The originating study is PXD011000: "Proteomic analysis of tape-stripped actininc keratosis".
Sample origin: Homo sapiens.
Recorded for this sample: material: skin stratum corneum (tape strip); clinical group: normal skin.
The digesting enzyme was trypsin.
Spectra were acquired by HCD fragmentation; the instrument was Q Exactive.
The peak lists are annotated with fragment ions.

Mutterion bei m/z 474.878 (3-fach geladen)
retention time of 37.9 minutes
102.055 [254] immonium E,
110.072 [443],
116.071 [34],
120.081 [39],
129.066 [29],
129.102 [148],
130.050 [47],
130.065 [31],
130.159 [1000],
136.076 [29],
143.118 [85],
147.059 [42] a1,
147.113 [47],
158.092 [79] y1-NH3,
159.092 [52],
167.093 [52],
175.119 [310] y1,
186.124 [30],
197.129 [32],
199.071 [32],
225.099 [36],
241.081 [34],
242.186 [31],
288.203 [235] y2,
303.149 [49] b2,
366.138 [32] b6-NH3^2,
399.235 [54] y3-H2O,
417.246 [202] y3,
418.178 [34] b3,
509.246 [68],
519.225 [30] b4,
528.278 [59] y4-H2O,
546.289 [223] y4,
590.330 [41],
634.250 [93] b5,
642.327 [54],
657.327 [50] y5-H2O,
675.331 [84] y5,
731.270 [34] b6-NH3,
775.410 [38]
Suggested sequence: [Carbamyl]-MKDTDNEEEIR
Est. probability: 90%
Monoisotopic mass: 1421.6093 Da | Share of listed intensity explained: 43% | Bonds covered: 9 of 10 | Protein match: Calmodulin-like protein 3 (CALML3, P27482) | Residues: 77-87 | Organism: Homo sapiens | Neutral mass: 1421.612 Da | Order not fixed by the main ion series: M1-K2